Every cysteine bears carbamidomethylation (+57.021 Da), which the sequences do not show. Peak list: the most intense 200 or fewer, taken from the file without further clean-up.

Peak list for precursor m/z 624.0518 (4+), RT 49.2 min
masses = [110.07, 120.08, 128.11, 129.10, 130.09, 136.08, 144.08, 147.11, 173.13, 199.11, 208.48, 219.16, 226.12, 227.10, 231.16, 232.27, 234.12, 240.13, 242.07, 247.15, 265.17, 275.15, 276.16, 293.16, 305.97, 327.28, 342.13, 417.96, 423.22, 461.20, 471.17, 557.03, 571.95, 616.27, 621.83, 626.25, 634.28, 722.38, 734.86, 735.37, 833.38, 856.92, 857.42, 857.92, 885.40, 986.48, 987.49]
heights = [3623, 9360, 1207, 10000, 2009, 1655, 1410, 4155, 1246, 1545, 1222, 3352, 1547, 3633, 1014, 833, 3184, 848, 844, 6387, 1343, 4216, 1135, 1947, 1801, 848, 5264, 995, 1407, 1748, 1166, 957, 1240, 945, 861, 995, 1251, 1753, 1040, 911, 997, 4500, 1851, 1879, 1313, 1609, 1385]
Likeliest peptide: [Acetyl]-LHPEDFPEEDKKTYGEIFEK
Probability: 40%
Fragment matches:
ion	m/z
immonium H	110.07
immonium F	120.08
a1+	128.11
y1-H2O+	129.10
y1-NH3+	130.09
immonium Y	136.08
y1+	147.11
internal-PE-CO	199.11
internal-PE	227.10
a2+	265.17
b2-H2O+	275.15
b2-H2O+ isotope	276.16
b2+	293.16
internal-PED	342.13
y3+	423.22
internal-PEED	471.17
b5-H2O+	616.27
y10++	621.83
b10++	626.25
b5+	634.28
y6+	722.38
y12-H2O++	734.86
y12-H2O++ isotope	735.37
y14++	856.92
y14++ isotope	857.42
y14++ 2nd isotope	857.92
y8+	986.48
y8+ isotope	987.49

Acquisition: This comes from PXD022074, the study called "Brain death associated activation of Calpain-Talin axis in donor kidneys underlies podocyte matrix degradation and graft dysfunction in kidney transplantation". Sampled organism(s): Homo sapiens. Conditions of this sample: run type: fraction series; material: kidney cortex biopsy, pooled; fraction: gel slice 23. Peptides were generated by digestion with trypsin. Instrument = Q Exactive HF.